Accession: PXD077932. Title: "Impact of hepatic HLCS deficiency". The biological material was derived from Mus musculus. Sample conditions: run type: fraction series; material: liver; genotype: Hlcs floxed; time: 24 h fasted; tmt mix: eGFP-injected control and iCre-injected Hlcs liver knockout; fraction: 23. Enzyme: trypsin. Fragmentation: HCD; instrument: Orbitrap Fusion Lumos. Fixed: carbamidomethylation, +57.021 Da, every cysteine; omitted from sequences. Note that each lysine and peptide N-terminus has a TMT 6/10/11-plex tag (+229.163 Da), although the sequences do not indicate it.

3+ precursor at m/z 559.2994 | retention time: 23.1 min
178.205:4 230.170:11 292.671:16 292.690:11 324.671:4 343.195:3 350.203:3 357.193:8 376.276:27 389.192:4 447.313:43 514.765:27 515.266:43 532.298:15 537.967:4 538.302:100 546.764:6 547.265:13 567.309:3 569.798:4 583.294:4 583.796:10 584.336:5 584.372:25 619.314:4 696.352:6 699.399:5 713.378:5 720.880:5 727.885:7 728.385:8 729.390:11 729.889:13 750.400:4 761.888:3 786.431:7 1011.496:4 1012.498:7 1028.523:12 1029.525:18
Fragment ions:
* 376.28 = y1 +K
* 447.31 = y2 +A
* 584.37 = y3 +H
* 292.69 = y3²⁺
* 699.40 = y4 +D
* 350.20 = y4²⁺
* 786.43 = y5 +S
* 324.67 = b3²⁺ +RM(ox)D
* 389.19 = b4²⁺ +E
* 546.76 = b7²⁺ +ISD
* 584.34 = b3-CH4SO
* 713.38 = b4-CH4SO
* 1028.52 = b7-CH4SO
* 537.97 = precursor-CH4SO³⁺
* 230.17 = tag ion
Assignment: RM(ox)DEISDHAK
Probability correct: 99%
Mods: oxidation on M2
Chemical formula: C64[13C]8H120N18[15N]2O23S
Precursor error: -0.1 ppm
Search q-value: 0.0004
Protein's organism: Mus musculus
Neutral mass: 1674.876 Da